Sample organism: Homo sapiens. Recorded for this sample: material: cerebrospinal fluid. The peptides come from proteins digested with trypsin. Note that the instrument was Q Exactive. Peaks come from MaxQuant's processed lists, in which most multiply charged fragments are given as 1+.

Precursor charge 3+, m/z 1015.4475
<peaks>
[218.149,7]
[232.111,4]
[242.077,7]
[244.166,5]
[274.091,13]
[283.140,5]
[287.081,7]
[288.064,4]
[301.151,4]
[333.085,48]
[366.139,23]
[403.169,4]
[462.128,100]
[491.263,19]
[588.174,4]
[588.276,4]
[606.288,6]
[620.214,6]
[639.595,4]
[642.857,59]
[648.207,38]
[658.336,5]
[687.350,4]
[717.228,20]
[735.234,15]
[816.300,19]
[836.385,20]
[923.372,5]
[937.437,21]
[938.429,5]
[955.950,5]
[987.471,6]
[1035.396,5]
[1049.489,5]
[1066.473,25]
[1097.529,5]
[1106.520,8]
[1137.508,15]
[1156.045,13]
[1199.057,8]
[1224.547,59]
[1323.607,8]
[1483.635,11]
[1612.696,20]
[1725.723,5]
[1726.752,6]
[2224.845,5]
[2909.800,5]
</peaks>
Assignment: (+57.02)-C(+57.02)DEWSVNSVGKIEC(+57.02)VSAETTEDC(+57.02)IAK
Confidence in the match: 0.75
Other possibilities: none in contention
Precursor neutral mass: 3043.321 Da
Assignments: b3 at 462.128 | y11 at 1224.547 | b2 at 333.085 | b4 at 648.207 | y9 at 1066.473 | y8 at 937.437 | y14 at 1612.696 | b5-H2O at 717.228 | y7 at 836.385 | b6-H2O at 816.300 | y4 at 491.263 | y10 at 1137.508 | b5 at 735.234 | y13 at 1483.635 | y22^2+ at 1199.057 | y12 at 1323.607 | y2 at 218.149 | a4 at 620.214 | y5 at 606.288 | y17^2+ at 955.950 | b8 at 1035.396 | internal-SVN-H2O at 283.140 | internal-SVN at 301.151 | y5-H2O at 588.276